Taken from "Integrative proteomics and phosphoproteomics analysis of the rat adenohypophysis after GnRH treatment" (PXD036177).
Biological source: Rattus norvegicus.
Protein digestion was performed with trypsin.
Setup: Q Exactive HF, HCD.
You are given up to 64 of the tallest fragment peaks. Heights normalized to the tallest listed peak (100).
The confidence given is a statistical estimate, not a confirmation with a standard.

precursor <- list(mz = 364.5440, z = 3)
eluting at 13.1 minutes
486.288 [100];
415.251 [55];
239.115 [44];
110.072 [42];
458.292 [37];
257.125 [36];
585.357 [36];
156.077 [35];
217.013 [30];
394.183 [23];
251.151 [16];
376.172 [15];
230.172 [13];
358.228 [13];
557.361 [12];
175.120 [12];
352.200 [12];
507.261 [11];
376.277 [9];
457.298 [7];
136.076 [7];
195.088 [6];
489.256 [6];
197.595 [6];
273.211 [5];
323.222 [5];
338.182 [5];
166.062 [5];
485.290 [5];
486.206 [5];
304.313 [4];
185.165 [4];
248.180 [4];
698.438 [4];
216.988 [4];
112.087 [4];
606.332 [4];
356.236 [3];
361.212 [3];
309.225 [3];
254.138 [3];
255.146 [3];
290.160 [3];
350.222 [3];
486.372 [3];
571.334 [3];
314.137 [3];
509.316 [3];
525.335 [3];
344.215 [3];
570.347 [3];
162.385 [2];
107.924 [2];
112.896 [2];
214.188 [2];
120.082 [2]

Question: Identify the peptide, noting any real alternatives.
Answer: (+229.16)-GAGAVIHTH
Conf.: very strong, 99%

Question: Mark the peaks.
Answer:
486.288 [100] b4;
415.251 [55] b3;
239.115 [44] y2-H2O;
110.072 [42] imm H;
458.292 [37] a4;
257.125 [36] y2;
585.357 [36] b5;
156.077 [35] y1;
217.013 [30] unknown;
394.183 [23] y3;
251.151 [16] int. IH;
376.172 [15] y3-H2O;
230.172 [13] whole tag;
358.228 [13] b2;
557.361 [12] a5;
175.120 [12] unknown;
352.200 [12] int. IHT;
507.261 [11] y4;
376.277 [9] unknown;
457.298 [7] unknown;
136.076 [7] unknown;
195.088 [6] unknown;
489.256 [6] y4-H2O;
197.595 [6] y3²⁺;
273.211 [5] unknown;
323.222 [5] unknown;
338.182 [5] unknown;
166.062 [5] unknown;
485.290 [5] unknown;
486.206 [5] unknown;
304.313 [4] unknown;
185.165 [4] unknown;
248.180 [4] unknown;
698.438 [4] b6;
216.988 [4] unknown;
112.087 [4] unknown;
606.332 [4] y5;
356.236 [3] unknown;
361.212 [3] unknown;
309.225 [3] unknown;
254.138 [3] y4²⁺;
255.146 [3] unknown;
290.160 [3] unknown;
350.222 [3] unknown;
486.372 [3] unknown;
571.334 [3] unknown;
314.137 [3] unknown;
509.316 [3] unknown;
525.335 [3] unknown;
344.215 [3] unknown;
570.347 [3] unknown;
162.385 [2] unknown;
107.924 [2] unknown;
112.896 [2] unknown;
214.188 [2] unknown;
120.082 [2] unknown

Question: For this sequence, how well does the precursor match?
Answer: Error in ppm: +1.4 (calculated m/z 364.5435).

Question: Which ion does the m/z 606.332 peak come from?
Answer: For m/z 606.332, the assignment is y5: the last 5 residues (VIHTH), charge 1+.